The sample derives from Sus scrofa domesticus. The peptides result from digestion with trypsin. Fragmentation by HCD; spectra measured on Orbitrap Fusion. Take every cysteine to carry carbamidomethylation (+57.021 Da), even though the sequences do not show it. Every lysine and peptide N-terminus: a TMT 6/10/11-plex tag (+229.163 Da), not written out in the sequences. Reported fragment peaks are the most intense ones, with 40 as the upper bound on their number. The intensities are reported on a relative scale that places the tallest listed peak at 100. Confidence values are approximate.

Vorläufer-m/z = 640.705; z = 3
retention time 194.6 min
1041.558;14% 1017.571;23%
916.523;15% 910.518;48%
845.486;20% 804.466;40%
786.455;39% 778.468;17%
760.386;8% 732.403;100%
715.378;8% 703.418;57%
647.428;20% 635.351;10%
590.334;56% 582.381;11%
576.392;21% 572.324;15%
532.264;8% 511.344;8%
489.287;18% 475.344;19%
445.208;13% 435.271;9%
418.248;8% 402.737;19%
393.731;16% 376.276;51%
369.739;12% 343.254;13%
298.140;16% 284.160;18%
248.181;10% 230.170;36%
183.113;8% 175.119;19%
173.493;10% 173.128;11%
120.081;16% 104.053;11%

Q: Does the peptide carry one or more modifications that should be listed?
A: No, there is none to report.

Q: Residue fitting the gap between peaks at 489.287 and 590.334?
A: That is a gap of 101.047, so it matches threonine (T) (residue mass 101.048).

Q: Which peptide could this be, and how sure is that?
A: TSATLTVTALPAEFIR [99%]

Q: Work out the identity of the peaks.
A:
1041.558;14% [unknown] 1017.571;23% [y9]
916.523;15% [y8] 910.518;48% [unknown]
845.486;20% [y7] 804.466;40% [b6]
786.455;39% [b6-H2O] 778.468;17% [unknown]
760.386;8% [unknown] 732.403;100% [y6]
715.378;8% [y6-NH3] 703.418;57% [b5]
647.428;20% [unknown] 635.351;10% [y5]
590.334;56% [b4] 582.381;11% [unknown]
576.392;21% [unknown] 572.324;15% [b4-H2O]
532.264;8% [unknown] 511.344;8% [unknown]
489.287;18% [b3] 475.344;19% [unknown]
445.208;13% [internal PAEF] 435.271;9% [y3]
418.248;8% [b2] 402.737;19% [unknown]
393.731;16% [unknown] 376.276;51% [unknown]
369.739;12% [unknown] 343.254;13% [unknown]
298.140;16% [internal PAE] 284.160;18% [unknown]
248.181;10% [unknown] 230.170;36% [whole tag]
183.113;8% [unknown] 175.119;19% [y1]
173.493;10% [unknown] 173.128;11% [unknown]
120.081;16% [immonium F] 104.053;11% [unknown]

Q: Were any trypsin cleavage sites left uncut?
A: Zero.

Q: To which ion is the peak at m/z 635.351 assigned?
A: Assignment for m/z 635.351: y5, i.e. the last 5 residues (AEFIR), charge 1+.

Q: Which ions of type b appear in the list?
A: b2, b3, b4, b5 and b6.